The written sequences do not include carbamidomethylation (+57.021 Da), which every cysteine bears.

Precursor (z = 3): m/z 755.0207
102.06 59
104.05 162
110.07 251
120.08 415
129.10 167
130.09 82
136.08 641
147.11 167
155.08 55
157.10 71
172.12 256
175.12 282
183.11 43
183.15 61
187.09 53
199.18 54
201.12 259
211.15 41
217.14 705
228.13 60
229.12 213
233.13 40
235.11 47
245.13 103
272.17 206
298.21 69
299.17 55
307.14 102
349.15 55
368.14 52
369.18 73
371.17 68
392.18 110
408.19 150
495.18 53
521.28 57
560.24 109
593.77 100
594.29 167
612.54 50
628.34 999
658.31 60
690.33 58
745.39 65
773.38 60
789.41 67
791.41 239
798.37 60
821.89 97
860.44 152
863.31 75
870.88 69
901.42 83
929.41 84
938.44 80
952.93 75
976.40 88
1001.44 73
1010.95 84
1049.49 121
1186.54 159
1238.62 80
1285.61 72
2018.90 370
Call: MINDFDEIVHDANVELTCK
Confidence: 99%
Other contenders: none found
Mods: only the fixed ones; Elemental formula: C96H151N25O34S2; Theoretical neutral mass: 2262.0297 Da; Explained intensity: 39%
Annotation: 102.06 [imm E]; 104.05 [imm M]; 110.07 [imm H]; 120.08 [imm F]; 129.10 [y1-H2O]; 130.09 [y1-NH3]; 147.11 [y1]; 217.14 [a2]; 245.13 [b2]; 307.14 [y2]; 408.19 [y3]; 521.28 [y4]; 593.77 [y10^2]; 798.37 [b14-H2O^2]; 821.89 [y14^2]; 952.93 [y16^2]; 1001.44 [y17-NH3^2]; 1049.49 [y9]; 1186.54 [y10]; 1285.61 [y11]; 2018.90 [y17]

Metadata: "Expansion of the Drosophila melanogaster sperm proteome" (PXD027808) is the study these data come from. The sample comes from Drosophila melanogaster. Conditions of this sample: strain: w1118; material: sperm from seminal vesicles; time: 7 days old; medium: cornmeal medium. The enzyme used for digestion was trypsin. MS/MS acquired on Q Exactive.